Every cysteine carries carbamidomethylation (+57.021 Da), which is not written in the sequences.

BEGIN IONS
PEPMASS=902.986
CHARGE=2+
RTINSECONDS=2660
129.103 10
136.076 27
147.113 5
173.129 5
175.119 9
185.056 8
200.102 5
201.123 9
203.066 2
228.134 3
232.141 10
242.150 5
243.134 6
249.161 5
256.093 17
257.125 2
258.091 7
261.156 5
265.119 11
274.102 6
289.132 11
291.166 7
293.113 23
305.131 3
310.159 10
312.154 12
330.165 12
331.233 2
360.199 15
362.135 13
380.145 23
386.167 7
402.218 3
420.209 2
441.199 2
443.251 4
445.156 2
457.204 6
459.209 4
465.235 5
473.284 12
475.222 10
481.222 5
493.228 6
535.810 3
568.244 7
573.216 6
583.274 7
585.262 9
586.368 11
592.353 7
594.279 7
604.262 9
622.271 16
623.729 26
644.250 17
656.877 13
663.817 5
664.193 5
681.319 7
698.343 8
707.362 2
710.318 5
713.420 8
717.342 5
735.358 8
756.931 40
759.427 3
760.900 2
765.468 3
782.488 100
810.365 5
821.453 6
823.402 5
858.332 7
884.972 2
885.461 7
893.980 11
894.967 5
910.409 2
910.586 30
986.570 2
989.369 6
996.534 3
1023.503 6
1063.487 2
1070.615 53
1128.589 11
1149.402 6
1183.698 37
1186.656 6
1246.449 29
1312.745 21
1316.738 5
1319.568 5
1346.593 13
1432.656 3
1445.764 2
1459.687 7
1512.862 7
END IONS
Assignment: YESLELCKPVLLQGR
Confidence in the match: 99%
Alternative assignments: -
Chemical formula: C80H133N21O24S | Bonds covered: 13 of 14 | From protein: Clathrin heavy chain (PSYICH_LOCUS11920, A0A9P0GDL2) | Protein's organism: Psylliodes chrysocephalus | Measured neutral mass: 1803.957 Da
Labelled peaks: 136.076 [Y immonium], 173.129 [internal SL-CO], 175.119 [y1], 201.123 [internal SL], 232.141 [y2], 242.150 [internal LQ], 243.134 [internal LE], 265.119 [a2], 289.132 [internal CK], 293.113 [b2], 312.154 [internal ESL-H2O], 330.165 [internal ESL], 360.199 [y3], 362.135 [b3-H2O], 380.145 [b3], 402.218 [internal LCK], 443.251 [internal SLEL], 459.209 [internal ESLE], 465.235 [a4], 473.284 [y4], 475.222 [b4-H2O], 493.228 [b4], 535.810 [y9++], 586.368 [y5], 592.353 [y10++], 594.279 [a5], 604.262 [b5-H2O], 622.271 [b5], 656.877 [y11++], 707.362 [a6], 713.420 [y12++], 717.342 [b6-H2O], 735.358 [b6], 756.931 [y13++], 765.468 [y7-NH3], 782.488 [y7], 821.453 [y14++], 893.980 [precursor-H2O++], 910.586 [y8], 1070.615 [y9], 1183.698 [y10], 1312.745 [y11], 1445.764 [b12], 1512.862 [y13]

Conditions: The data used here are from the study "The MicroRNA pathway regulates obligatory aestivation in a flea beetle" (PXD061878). In terms of species, the sample is from Psylliodes chrysocephalus. Experimental condition: material: whole body, adult females (pool of 4). The digest was prepared with trypsin. MS instrument: Q Exactive | fragmentation: HCD.